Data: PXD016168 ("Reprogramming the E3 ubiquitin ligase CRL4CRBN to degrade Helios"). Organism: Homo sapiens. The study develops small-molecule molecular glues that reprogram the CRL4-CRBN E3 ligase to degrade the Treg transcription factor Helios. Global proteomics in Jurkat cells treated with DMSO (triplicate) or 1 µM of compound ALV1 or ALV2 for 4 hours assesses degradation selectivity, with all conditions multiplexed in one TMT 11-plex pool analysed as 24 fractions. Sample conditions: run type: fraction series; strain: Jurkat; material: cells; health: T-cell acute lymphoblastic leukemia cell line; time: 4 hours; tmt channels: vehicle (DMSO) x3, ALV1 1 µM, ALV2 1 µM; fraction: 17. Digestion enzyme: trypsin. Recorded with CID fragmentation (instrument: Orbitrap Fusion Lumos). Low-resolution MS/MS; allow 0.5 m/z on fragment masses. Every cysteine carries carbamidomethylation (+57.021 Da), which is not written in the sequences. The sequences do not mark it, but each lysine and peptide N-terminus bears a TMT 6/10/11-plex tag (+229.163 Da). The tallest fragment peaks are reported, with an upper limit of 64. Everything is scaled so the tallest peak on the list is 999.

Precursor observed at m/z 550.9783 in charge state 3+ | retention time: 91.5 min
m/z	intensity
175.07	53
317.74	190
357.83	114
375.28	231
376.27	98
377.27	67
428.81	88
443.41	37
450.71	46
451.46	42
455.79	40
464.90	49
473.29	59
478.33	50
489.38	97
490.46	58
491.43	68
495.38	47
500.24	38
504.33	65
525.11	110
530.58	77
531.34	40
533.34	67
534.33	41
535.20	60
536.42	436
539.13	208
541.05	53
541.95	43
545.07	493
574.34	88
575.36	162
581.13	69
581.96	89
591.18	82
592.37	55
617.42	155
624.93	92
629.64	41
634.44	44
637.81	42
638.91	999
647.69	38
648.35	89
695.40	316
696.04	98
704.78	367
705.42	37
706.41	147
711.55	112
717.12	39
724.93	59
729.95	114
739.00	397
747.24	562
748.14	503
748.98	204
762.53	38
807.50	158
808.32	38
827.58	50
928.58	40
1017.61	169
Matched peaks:
- 175.07: y1
- 375.28: y3
- 504.33: y4
- 575.36: y5
- 706.41: y6
- 807.50: y7
- 1017.61: y9
- 637.81: y11²⁺
- 478.33: b2
- 634.44: b3
- 317.74: b3²⁺
- 473.29: b6²⁺
- 539.13: b7²⁺
- 574.34: b8²⁺
- 638.91: b9²⁺
- 695.40: b10²⁺
- 739.00: b11²⁺
- 617.42: b3-NH3
- 827.58: b5-NH3
- 928.58: b6-NH3
- 729.95: b11-H2O²⁺
- 545.07: precursor-H2O³⁺
- 808.32: y7 13C
Possible sequences: {"FTRPLTMAELSR": "99%"}
Modified residues: only the fixed ones; Molecular formula: C70[13C]4H124N19[15N]O20S; Calculated monoisotopic mass: 1649.9126 Da; Intensity explained: 49%; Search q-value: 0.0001; Order not shown by the fragments: P4-L5